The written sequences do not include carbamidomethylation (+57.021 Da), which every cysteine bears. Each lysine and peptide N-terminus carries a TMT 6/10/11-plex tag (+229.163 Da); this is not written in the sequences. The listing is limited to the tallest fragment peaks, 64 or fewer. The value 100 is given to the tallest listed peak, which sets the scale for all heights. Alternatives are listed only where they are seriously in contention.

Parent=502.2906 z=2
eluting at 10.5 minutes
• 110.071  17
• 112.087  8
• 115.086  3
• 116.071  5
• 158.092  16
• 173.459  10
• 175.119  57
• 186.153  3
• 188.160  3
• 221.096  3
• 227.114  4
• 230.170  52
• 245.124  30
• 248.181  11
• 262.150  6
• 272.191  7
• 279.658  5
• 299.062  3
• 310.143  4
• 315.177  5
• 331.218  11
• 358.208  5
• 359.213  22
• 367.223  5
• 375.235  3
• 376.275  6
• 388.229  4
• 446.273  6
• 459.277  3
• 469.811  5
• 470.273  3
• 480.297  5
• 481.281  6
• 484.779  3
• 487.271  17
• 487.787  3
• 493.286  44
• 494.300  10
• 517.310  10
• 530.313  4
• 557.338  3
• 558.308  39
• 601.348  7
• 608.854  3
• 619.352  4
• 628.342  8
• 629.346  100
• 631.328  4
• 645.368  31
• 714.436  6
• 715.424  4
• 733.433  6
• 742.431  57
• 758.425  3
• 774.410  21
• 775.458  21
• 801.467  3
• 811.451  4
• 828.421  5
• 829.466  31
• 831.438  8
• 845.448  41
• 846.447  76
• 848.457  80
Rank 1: EQAAISR
Match probability: 99%
Could also be: nothing close
Modifications: only the fixed ones | Calculated monoisotopic mass: 1002.5661 Da | Share of listed intensity explained: 58% | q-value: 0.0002 | Protein: Armadillo-like helical domain containing protein 1 (ARMH1, Q6PIY5) | Protein positions: 6-12 | Protein's organism: Homo sapiens | Neutral mass: 1002.567 Da
What each peak is:
immonium R-NH3: 112.087
y1-NH3: 158.092
y1: 175.119
intact tag: 230.170
y2-NH3: 245.124
y2: 262.150
a1: 331.218
y3-NH3: 358.208
b1: 359.213
y3: 375.235
y4: 446.273
a2: 459.277
b2: 487.271
p-H2O²⁺: 493.286
y5: 517.310
a3: 530.313
b3: 558.308
a4: 601.348
y6-NH3: 628.342
b4: 629.346
y6: 645.368
a5: 714.436
b5: 742.431
a6: 801.467
b6-H2O: 811.451
b6: 829.466

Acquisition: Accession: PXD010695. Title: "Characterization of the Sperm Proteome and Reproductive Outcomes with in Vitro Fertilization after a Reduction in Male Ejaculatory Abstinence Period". Source organism: Homo sapiens. Cleavage enzyme: trypsin. The instrument was Orbitrap Fusion, and the fragmentation method was HCD.